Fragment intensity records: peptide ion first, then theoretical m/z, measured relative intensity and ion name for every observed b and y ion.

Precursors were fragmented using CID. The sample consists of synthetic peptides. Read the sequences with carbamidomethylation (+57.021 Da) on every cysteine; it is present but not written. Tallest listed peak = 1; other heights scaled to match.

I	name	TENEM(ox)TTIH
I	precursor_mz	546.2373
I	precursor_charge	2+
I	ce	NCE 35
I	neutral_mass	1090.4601
#ProductMz|Int.|ion
156.077|0.020|y(1)
231.098|0.330|b(2)
269.161|0.040|y(2)
345.140|0.030|b(3)
370.208|0.100|y(3)
431.192|0.260|y(7)^2
471.256|0.180|y(4)
474.183|0.080|b(4)
495.713|0.040|y(8)^2
618.292|0.170|y(5)
621.218|0.050|b(5)
722.266|0.030|b(6)
747.334|0.130|y(6)
861.377|1.000|y(7)
936.398|0.030|b(8)

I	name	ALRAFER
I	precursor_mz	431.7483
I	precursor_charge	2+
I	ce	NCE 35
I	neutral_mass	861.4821
#ProductMz|Int.|ion
175.119|0.540|y(1)
185.128|0.050|b(2)
261.637|0.030|y(4)^2
304.162|0.040|y(2)
339.688|0.070|y(5)^2
341.230|0.140|b(3)
344.692|0.020|b(6)^2
396.230|0.030|y(6)^2
412.267|0.060|b(4)
451.230|0.090|y(3)
522.267|0.420|y(4)
559.335|0.180|b(5)
688.378|1.000|b(6)

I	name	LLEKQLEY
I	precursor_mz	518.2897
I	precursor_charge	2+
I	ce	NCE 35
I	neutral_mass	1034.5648
#ProductMz|Int.|ion
182.081|0.410|y(1)
227.175|0.230|b(2)
242.660|0.020|b(4)^2
311.124|0.060|y(2)
356.218|0.060|b(3)
405.206|0.020|y(6)^2
424.208|0.030|y(3)
427.753|0.300|b(7)^2
461.748|0.020|y(7)^2
484.313|0.020|b(4)
552.266|0.020|y(4)
612.372|0.050|b(5)
680.361|0.120|y(5)
725.456|0.270|b(6)
809.404|0.670|y(6)
854.498|1.000|b(7)
922.488|0.030|y(7)

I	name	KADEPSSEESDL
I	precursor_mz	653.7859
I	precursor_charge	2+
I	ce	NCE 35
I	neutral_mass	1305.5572
#ProductMz|Int.|ion
247.129|0.140|y(2)
314.650|0.030|b(6)^2
315.166|0.070|b(3)
334.161|0.120|y(3)
422.688|0.020|b(8)^2
444.209|0.730|b(4)
463.203|0.140|y(4)
487.209|0.180|b(9)^2
530.725|0.130|b(10)^2
541.262|0.060|b(5)
588.239|1.000|b(11)^2
592.246|0.110|y(5)
628.294|0.200|b(6)
679.278|0.080|y(6)
715.326|0.270|b(7)
766.310|0.050|y(7)
844.368|0.440|b(8)
863.363|0.860|y(8)
973.411|0.550|b(9)
992.405|0.070|y(9)
1060.443|0.440|b(10)
1107.432|0.020|y(10)
1175.470|0.310|b(11)

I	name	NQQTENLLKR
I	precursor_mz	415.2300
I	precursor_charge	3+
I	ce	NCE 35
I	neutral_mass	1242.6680
#ProductMz|Int.|ion
175.119|0.020|y(1)
208.653|0.030|y(3)^2
243.109|0.160|b(2)
303.214|0.010|y(2)
322.216|0.100|y(5)^2
371.167|0.100|b(3)
386.737|0.100|y(6)^2
437.261|0.240|y(7)^2
501.291|1.000|y(8)^2
565.320|0.060|y(9)^2

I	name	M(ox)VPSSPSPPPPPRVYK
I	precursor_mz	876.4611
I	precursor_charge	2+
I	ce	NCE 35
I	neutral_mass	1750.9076
#ProductMz|Int.|ion
477.282|0.010|y(8)^2
518.228|0.020|b(5)
525.808|0.060|y(9)^2
617.851|0.040|y(11)^2
661.367|0.030|y(12)^2
662.398|0.020|y(5)
702.313|0.030|b(7)
704.883|0.010|y(13)^2
753.409|1.000|y(14)^2
759.451|0.060|y(6)
799.365|0.010|b(8)
803.408|0.050|b(15)^2
856.504|0.070|y(7)
953.557|0.070|y(8)
993.471|0.020|b(10)
1050.609|0.310|y(9)
1137.641|0.030|y(10)
1234.694|0.220|y(11)
1321.726|0.040|y(12)
1408.758|0.020|y(13)
1442.746|0.010|b(14)
1505.811|0.120|y(14)

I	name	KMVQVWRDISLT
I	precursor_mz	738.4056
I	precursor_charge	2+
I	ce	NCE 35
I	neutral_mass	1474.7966
#ProductMz|Int.|ion
359.211|0.040|b(3)
433.266|0.020|y(4)
464.763|0.010|b(7)^2
487.270|0.020|b(4)
522.276|0.170|b(8)^2
548.293|0.020|y(5)
559.304|0.010|y(9)^2
578.818|0.250|b(9)^2
586.338|0.070|b(5)
608.838|0.050|y(10)^2
622.334|0.250|b(10)^2
674.358|0.030|y(11)^2
678.876|1.000|b(11)^2
704.394|0.110|y(6)
772.417|0.060|b(6)
890.473|0.260|y(7)
928.519|0.060|b(7)
989.541|0.140|y(8)
1043.546|0.100|b(8)
1117.600|0.110|y(9)
1156.630|0.080|b(9)
1216.668|0.160|y(10)
1243.662|0.040|b(10)
1347.709|0.110|y(11)

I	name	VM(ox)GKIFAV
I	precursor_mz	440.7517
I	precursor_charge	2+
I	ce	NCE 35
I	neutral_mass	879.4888
#ProductMz|Int.|ion
189.123|0.120|y(2)
247.111|0.170|b(2)
304.133|0.020|b(3)
336.192|0.050|y(3)
346.694|0.040|b(6)^2
382.212|0.690|b(7)^2
391.217|0.400|y(7)^2
432.228|0.130|b(4)
545.312|0.080|b(5)
577.371|0.020|y(5)
634.392|1.000|y(6)
692.380|0.220|b(6)
763.417|0.390|b(7)
781.428|0.180|y(7)

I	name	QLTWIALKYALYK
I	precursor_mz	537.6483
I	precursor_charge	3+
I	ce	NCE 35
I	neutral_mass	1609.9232
#ProductMz|Int.|ion
242.150|0.057|b(2)
310.176|0.045|y(2)
329.184|0.045|y(5)^2
393.231|0.102|y(6)^2
423.260|0.068|y(3)
449.773|0.159|y(7)^2
477.792|0.034|b(8)^2
485.292|0.523|y(8)^2
494.297|0.261|y(4)
529.277|0.466|b(4)
541.834|0.102|y(9)^2
594.842|0.114|b(10)^2
634.874|0.625|y(10)^2
642.361|0.023|b(5)
651.384|0.011|b(11)^2
657.361|0.239|y(5)
685.398|1.000|y(11)^2
713.398|0.023|b(6)
732.916|0.057|b(12)^2
741.940|0.045|y(12)^2
785.456|0.080|y(6)
826.482|0.011|b(7)
898.540|0.057|y(7)
969.577|0.023|y(8)

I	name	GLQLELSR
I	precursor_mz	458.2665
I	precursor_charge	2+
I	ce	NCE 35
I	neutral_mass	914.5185
#ProductMz|Int.|ion
171.113|0.140|b(2)
175.119|0.080|y(1)
262.151|0.380|y(2)
299.171|0.390|b(3)
373.214|1.000|y(6)^2
375.235|0.330|y(3)
412.255|0.310|b(4)
429.756|0.010|y(7)^2
504.278|0.510|y(4)
541.298|0.230|b(5)
617.362|0.850|y(5)
654.382|0.290|b(6)
741.414|0.120|b(7)
745.420|0.310|y(6)

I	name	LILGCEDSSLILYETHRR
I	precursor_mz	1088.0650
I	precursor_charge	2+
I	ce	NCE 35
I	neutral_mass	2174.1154
#ProductMz|Int.|ion
340.259|0.010|b(3)
468.279|0.010|y(3)
557.312|0.020|b(5)
569.327|0.080|y(4)
644.362|0.030|y(10)^2
686.354|0.010|b(6)
687.878|1.000|y(11)^2
698.369|0.030|y(5)
745.392|0.160|y(12)^2
801.381|0.140|b(7)
809.913|0.020|y(13)^2
861.433|0.050|y(6)
888.413|0.040|b(8)
889.928|0.050|y(14)^2
918.439|0.070|y(15)^2
922.959|0.020|b(16)^2
974.517|0.100|y(7)
975.445|0.120|b(9)
1001.009|0.020|b(17)^2
1031.523|0.040|y(17)^2
1200.685|0.080|y(9)
1201.613|0.090|b(11)
1287.717|0.030|y(10)
1314.697|0.030|b(12)
1374.749|0.200|y(11)
1477.761|0.010|b(13)

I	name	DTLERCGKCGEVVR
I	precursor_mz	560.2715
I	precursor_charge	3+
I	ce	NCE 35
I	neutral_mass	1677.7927
#ProductMz|Int.|ion
175.119|0.077|y(1)
187.132|0.062|y(3)^2
217.082|0.077|b(2)
274.187|0.046|y(2)
330.166|0.015|b(3)
360.179|0.123|y(6)^2
373.256|0.308|y(3)
424.226|0.046|y(7)^2
452.737|0.062|y(8)^2
459.209|0.031|b(4)
480.732|0.046|b(8)^2
502.298|0.338|y(4)
532.752|0.169|y(9)^2
589.258|0.031|b(10)^2
610.803|0.492|y(10)^2
615.310|0.092|b(5)
653.779|0.062|b(11)^2
675.324|0.800|y(11)^2
703.314|0.077|b(12)^2
719.350|0.800|y(6)
731.866|1.000|y(12)^2
752.848|0.046|b(13)^2
775.340|0.062|b(6)
782.390|0.015|y(13)^2
832.362|0.123|b(7)
847.445|0.015|y(7)
904.467|0.031|y(8)
960.457|0.154|b(8)

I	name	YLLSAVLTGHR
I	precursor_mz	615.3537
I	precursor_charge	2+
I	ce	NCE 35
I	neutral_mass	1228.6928
#ProductMz|Int.|ion
175.119|0.020|y(1)
277.155|0.420|b(2)
312.178|0.080|y(2)
369.199|0.370|y(3)
377.222|0.030|y(7)^2
390.239|0.100|b(3)
420.738|0.120|y(8)^2
470.247|0.580|y(4)
477.271|1.000|b(4)
533.822|0.230|y(10)^2
548.308|0.130|b(5)
583.331|0.800|y(5)
647.376|0.480|b(6)
682.399|0.690|y(6)
753.437|0.430|y(7)
760.460|0.090|b(7)
840.469|0.840|y(8)
861.508|0.050|b(8)
918.529|0.020|b(9)
953.553|0.650|y(9)
1055.588|0.110|b(10)
1066.637|0.020|y(10)

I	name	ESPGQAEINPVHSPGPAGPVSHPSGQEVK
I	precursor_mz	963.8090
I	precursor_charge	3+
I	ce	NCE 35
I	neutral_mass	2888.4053
#ProductMz|Int.|ion
582.804|0.125|y(11)^2
611.315|0.187|y(12)^2
695.360|0.187|y(14)^2
723.870|0.125|y(15)^2
744.389|0.625|y(7)
772.397|0.687|y(16)^2
812.378|0.062|b(8)
815.913|0.625|y(17)^2
834.902|0.125|b(17)^2
863.413|0.125|b(18)^2
881.448|0.187|y(8)
884.442|0.312|y(18)^2
926.421|0.125|b(9)
933.977|0.125|y(19)^2
982.503|0.812|y(20)^2
1039.524|1.000|y(21)^2
1073.519|0.250|b(22)^2
1096.066|0.625|y(22)^2
1122.543|0.062|b(11)
1160.588|0.625|y(23)^2
1164.601|0.250|y(11)
1165.562|0.125|b(24)^2
1196.106|0.937|y(24)^2
1221.622|0.187|y(12)
1259.601|0.125|b(12)
1260.135|0.062|y(25)^2
1288.646|0.187|y(26)^2
1322.623|0.250|b(27)^2
1337.173|0.125|y(27)^2
1346.634|0.125|b(13)
1372.157|0.125|b(28)^2
1543.786|0.062|y(16)